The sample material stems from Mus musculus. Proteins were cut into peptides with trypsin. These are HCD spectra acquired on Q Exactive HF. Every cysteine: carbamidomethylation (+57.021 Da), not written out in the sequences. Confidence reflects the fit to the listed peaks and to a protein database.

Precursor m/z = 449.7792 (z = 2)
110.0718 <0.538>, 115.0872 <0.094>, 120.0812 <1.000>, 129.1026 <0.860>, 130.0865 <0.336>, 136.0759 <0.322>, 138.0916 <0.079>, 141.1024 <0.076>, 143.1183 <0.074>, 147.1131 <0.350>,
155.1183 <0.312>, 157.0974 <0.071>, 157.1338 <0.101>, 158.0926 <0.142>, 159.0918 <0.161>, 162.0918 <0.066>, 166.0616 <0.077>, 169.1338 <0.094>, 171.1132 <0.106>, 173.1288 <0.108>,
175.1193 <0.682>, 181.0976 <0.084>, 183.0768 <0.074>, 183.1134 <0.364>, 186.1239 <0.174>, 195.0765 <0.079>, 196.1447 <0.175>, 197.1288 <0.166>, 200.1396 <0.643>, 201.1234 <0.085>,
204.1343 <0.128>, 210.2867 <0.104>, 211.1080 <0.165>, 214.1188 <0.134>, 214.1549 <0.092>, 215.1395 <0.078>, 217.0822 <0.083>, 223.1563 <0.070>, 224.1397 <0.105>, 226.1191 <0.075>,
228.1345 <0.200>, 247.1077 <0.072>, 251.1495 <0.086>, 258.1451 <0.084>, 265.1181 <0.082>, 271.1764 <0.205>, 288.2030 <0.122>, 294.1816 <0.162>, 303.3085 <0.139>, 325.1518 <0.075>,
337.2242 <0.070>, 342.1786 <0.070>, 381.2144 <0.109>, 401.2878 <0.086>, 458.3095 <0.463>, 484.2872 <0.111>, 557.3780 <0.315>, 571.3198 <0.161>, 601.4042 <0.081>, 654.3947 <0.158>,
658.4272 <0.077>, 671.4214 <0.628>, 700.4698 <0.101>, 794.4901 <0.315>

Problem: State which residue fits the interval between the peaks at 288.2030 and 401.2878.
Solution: With a residue mass of 113.0841, leucine or isoleucine (L/I) matches the gap of 113.0848.

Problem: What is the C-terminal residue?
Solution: Arginine, symbol R.

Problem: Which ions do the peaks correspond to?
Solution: y1 +R = 175.1193; y2 +L = 288.2030; y3 +I = 401.2878; y4 +G = 458.3095; y5 +V = 557.3780; y6 +N = 671.4214; b2 +NL = 228.1345; b3 +N = 342.1786; y1-NH3 = 158.0926; y2-NH3 = 271.1764; y6-NH3 = 654.3947; b2-NH3 = 211.1080; b3-NH3 = 325.1518; a2 = 200.1396

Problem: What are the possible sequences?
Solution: NLNVGILR
Confidence in the match: 0.99
Also possible: -

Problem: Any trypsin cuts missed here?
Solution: No missed cleavages.

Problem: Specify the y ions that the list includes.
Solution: y1, y2, y3, y4, y5 and y6.

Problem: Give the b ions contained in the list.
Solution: b2 and b3.